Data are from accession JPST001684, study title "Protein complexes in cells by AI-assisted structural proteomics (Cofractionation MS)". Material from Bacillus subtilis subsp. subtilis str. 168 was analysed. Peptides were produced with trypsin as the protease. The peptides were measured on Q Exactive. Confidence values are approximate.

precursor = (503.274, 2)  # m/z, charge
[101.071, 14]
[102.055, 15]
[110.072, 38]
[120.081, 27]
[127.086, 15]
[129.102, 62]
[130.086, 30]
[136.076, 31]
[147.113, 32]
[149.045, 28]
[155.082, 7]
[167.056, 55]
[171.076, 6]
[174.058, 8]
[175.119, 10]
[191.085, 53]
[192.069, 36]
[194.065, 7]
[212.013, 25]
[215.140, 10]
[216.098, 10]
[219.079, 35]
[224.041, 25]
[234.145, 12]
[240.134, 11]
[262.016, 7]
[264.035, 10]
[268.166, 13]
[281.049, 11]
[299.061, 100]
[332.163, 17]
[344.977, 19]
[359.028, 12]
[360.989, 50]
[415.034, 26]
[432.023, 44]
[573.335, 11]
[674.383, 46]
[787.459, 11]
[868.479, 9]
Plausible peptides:
- M(+15.99)AITAQQVK (99%)
Mods: oxidation on M1
Molecular formula: C42H76N12O14S
Monoisotopic mass: 1004.5325 Da
Explained intensity: 34%
Organism: Bacillus subtilis
Residues whose order the peaks leave open: M1-A2, A5-V8
Fragment ions: 101.071 immonium Q, 129.102 y1-18, 130.086 y1-17, 147.113 y1, 155.082 b2-64, 191.085 a2, 219.079 b2, 268.166 b3-64, 332.163 b3, 573.335 y5, 674.383 y6, 787.459 y7